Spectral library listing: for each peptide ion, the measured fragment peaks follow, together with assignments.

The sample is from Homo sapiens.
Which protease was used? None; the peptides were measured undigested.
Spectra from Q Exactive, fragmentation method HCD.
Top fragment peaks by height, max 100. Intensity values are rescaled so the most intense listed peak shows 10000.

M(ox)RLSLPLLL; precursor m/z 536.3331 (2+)
(827.48 10000) b7
(617.34 5845) b5
(357.70 3303) b6++
(245.19 2864) y2
(763.48 2732) b7-CH4SO
(799.48 2261) a7
(132.10 1204) y1
(940.57 1142) b8
(735.49 1074)
(211.14 998) int LP
(589.35 736) a5
(183.15 687) int LP-CO
(876.57 518) b8-CH4SO
(455.32 444) y4
(414.24 411) b7++
(324.23 399) int LPL
(553.34 380) b5-CH4SO
(912.57 380) a8
(736.48 354)
(343.70 343)
(400.25 300)
(685.41 273)
(525.35 268)
(504.26 218) b4
(456.79 214)
(348.70 213) b6-H2O++
(848.57 207)
(115.09 194)
(599.33 178) b5-H2O
(199.18 155)
(405.24 155) b7-H2O++
(309.18 155) b5++
(470.78 137) b8++
(227.18 128) y2-H2O
(730.43 126)
(356.73 124)
(295.18 120)
(245.20 118)
(809.47 116) b7-H2O
(713.41 114)
(304.14 113) b2
(714.40 109) b6
(737.46 105)
(389.23 105) a3
(430.77 104)
Confidence: almost certain, 99%

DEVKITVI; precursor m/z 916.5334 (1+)
(585.32 10000) b5
(129.10 9917)
(686.37 4788) b6
(344.15 4346) b3
(785.44 4133) b7
(245.08 4060) b2
(767.43 3655) b7-H2O
(228.17 3250) int VK
(472.24 2805) b4
(567.31 2754) b5-H2O
(668.36 2092) b6-H2O
(442.30 2003) int VKIT
(573.40 1898) y5
(557.33 1198) a5
(424.29 1010)
(757.45 994) a7
(654.35 964)
(541.37 847)
(672.47 788) y6
(898.53 698) p-H2O
(326.17 662)
(183.15 604)
(343.23 602) int KIT
(672.36 537)
(211.14 509)
(637.32 499)
(573.29 495)
(296.20 471)
(470.30 470) int EVKI
(658.38 451) a6
(454.23 404) b4-H2O
(803.30 394)
(523.36 393)
(555.28 378)
(197.16 372)
(341.25 366) int VKI
(201.12 361) int TV
(439.25 360)
(635.22 360)
(748.30 327)
(316.15 325) a3
(739.43 325)
(361.17 318)
(414.31 307)
(555.39 303) y5-H2O
(571.30 303)
(217.08 289) a2
(661.27 283)
(548.19 282)
(101.84 278)
(129.10 258)
(749.42 254)
(242.19 235) int KI
(803.45 229)
(741.41 228)
(231.17 224) y2
(185.13 223)
(452.29 220)
(136.08 215)
(215.14 212) int IT
(642.34 208)
(395.19 205)
(243.11 202)
(526.25 200)
(750.41 190)
(775.35 189)
(110.07 178)
(641.35 176)
(698.41 176)
(568.30 175)
(314.21 167) y3-H2O
(880.52 166)
(396.30 164)
(270.18 162)
(543.25 161)
(537.27 160)
(680.40 158)
(397.28 158)
(740.42 158)
(542.25 157)
(324.23 156)
(371.23 156)
(845.36 156)
(344.18 155)
(639.38 155)
(888.39 152)
(595.31 151)
(312.16 150)
(398.28 149)
(357.22 148) int EVK
(801.51 146) y7
(670.41 143)
(899.52 141)
(888.49 140)
(898.42 140)
(684.39 139)
(445.30 138) y4
(722.41 138)
(325.22 138) int KIT-H2O
(585.28 136)
Confidence: almost certain, 99%

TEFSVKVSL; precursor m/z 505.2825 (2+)
(203.10 10000) a2
(231.10 7814) b2
(129.10 5121)
(449.69 3385)
(120.08 3258) imm. F
(779.47 3210) y7
(561.34 2979)
(132.10 2701) y1
(632.40 1846) y6
(446.30 1605) y4
(185.09 1492)
(177.05 1429)
(140.07 1411)
(219.13 1399) y2
(414.27 1381) int SVKV
(168.07 1307)
(462.27 1202) int FSVK
(136.08 1184)
(228.17 1178) int VK
(648.37 953)
(545.37 891) y5
(440.69 883)
(110.07 824)
(543.33 821)
(316.17 817) int FSV-H2O
(229.15 758)
(497.23 669)
(315.20 622) int SVK
(213.09 537) b2-H2O
(217.08 519)
(147.04 515)
(235.11 505) int FS
(183.15 503)
(159.08 469)
(173.13 469)
(187.11 459) int SV
(460.31 440)
(245.08 415)
(497.72 414)
(201.12 399) y2-H2O
(426.69 380)
(767.40 369)
(533.34 367)
(187.07 364)
(170.04 359)
(761.46 357) y7-H2O
(441.18 355)
(385.17 332)
(299.06 331)
(334.18 329) int FSV
(301.06 316)
(203.14 315)
(660.30 309)
(501.30 305)
(427.68 290)
(166.09 289)
(378.17 288) b3
(447.19 288) b4-H2O
(207.11 283) int FS-CO
(167.06 280)
(791.43 280) b7
(417.03 275)
(327.24 270) int VKV
(133.09 267)
(419.00 263)
(249.12 263)
(231.11 256)
(833.45 242)
(390.24 229) y7++
(630.36 223)
(629.28 221)
(279.14 221)
(908.51 221) y8
(396.26 219)
(773.42 215) b7-H2O
(175.09 212)
(215.14 211) y4-NH3++
(186.08 207)
(546.26 204) b5-H2O
(681.38 204)
(295.62 203)
(354.15 202)
(119.05 199)
(182.08 198)
(672.37 196)
(484.22 196)
(445.29 195)
(157.10 193)
(418.68 193)
(167.08 191)
(211.14 191)
(633.22 188)
(403.16 187)
(449.21 182)
(614.39 182) y6-H2O
(171.11 181)
(159.11 177) int SV-CO
(123.12 177)
(156.08 177)
(333.15 176)
Confidence: almost certain, 99%

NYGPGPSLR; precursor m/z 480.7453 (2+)
(683.38 10000) y7
(250.12 7168) a2
(626.36 5278) y6
(136.08 3398) imm. Y
(278.11 2859) b2
(313.68 2358) y6++
(856.43 1936)
(529.31 1534) y5
(428.72 1307)
(233.09 1301)
(261.09 1182) b2-NH3
(132.10 1172)
(129.10 1171)
(219.13 1086)
(314.64 1077)
(472.29 1069) y4
(110.07 1032)
(335.13 1007) b3
(175.12 894) y1
(146.06 676)
(342.20 650) y7++
(314.14 645)
(120.08 614)
(155.08 604) int GP
(201.12 584) int SL
(170.06 583)
(173.13 522) int SL-CO
(191.08 483)
(742.39 480)
(542.27 474)
(655.35 468)
(666.36 465) y7-NH3
(371.18 462)
(318.11 453) b3-NH3
(118.09 428)
(127.09 414) int GP-CO
(360.16 412)
(333.19 394) y7-H2O++
(357.18 393)
(102.05 386)
(366.19 361)
(278.62 358)
(405.69 355)
(448.24 352)
(472.24 351) p-H2O++ 13C
(628.27 325)
(471.74 313) p-H2O++
(414.69 305)
(557.23 292)
(463.72 291)
(231.08 284)
(379.17 278)
(846.45 263) y8
(382.70 262)
(665.37 261) y7-H2O
(724.37 243)
(463.19 236)
(463.23 236)
(205.10 234)
(300.64 234)
(236.65 234) y4++
(254.16 222)
(263.11 222)
(829.41 222) y8-NH3
(228.13 220) y4-NH3++
(115.09 213)
(609.33 212) y6-NH3
(300.14 211)
(564.27 206)
(318.19 201)
(166.05 198)
(423.73 196) y8++
(556.23 195)
(483.24 192)
(183.11 188) int SL-H2O
(112.09 188) imm. R-NH3
(157.13 179)
(288.20 179) y2
(600.28 176)
(741.35 174)
(636.36 173)
(811.41 165)
(734.30 155)
(375.23 155) y3
(375.70 153)
(156.08 152)
(270.14 151)
(588.29 150)
(265.12 150)
(677.35 149)
(239.11 149)
(454.72 149)
(373.69 148)
(212.10 143) int GPG
(474.24 142)
(563.27 142)
(539.78 141)
(130.09 139)
(133.09 137)
(107.05 136)
Confidence: highly likely, 90%

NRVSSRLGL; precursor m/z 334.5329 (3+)
(281.19 10000)
(421.28 6152)
(132.10 4236) y1
(435.28 3486)
(364.74 2732)
(435.75 2435) b8++
(378.73 2338)
(350.70 1918) b6++
(545.34 1874) y5
(271.15 1868) b2
(254.12 1338) b2-NH3
(632.37 1277) y6
(412.77 1274)
(449.27 1265)
(421.75 1254)
(120.08 944)
(318.88 901)
(444.28 895) y8++
(370.22 809) b3
(427.23 789) b8-NH3++
(406.23 668)
(243.49 559)
(303.88 558)
(342.18 550) b6-NH3++
(143.12 535)
(266.18 504)
(189.12 488) y2
(112.09 421) imm. R-NH3
(391.76 398)
(146.08 388)
(458.31 375) y4
(305.20 367)
(356.22 343)
(417.74 340)
(418.72 317)
(342.22 297) a3
(129.10 292)
(426.76 290)
(404.25 287)
(336.70 276)
(320.72 275)
(378.24 272)
(110.07 270)
(275.51 263)
(614.36 258) y6-H2O
(227.11 253)
(149.10 251)
(413.24 244)
(171.62 241)
(212.10 237)
(274.16 237)
(384.75 235)
(229.13 222) b4++
(596.35 219)
(393.24 217)
(492.78 215)
(561.31 211)
(115.09 211)
(484.27 207)
(154.59 203)
(321.18 202)
(171.11 202) y2-H2O
(349.21 197)
(432.26 197)
(426.27 197)
(217.16 196)
(421.32 195)
(388.22 189)
(136.08 188) b2++
(296.20 188)
(392.73 182)
(332.68 179)
(317.12 174)
(683.36 170) b6-NH3
(261.51 165)
(471.78 163)
(756.46 161)
(398.72 157) b7-NH3++
(313.21 156)
(237.10 153)
(331.17 152) int SSR
(157.11 152)
(371.24 149)
(258.16 148)
(713.44 146)
(409.23 145)
(378.77 144)
(526.31 142)
(122.08 142)
(544.28 141) b5
(341.69 140) b6-H2O++
(289.06 139)
(241.13 138)
(330.72 138)
(739.43 135)
(316.15 133)
(199.61 132)
(443.78 132)
(113.55 131)
(403.74 130)
Confidence: almost certain, 99%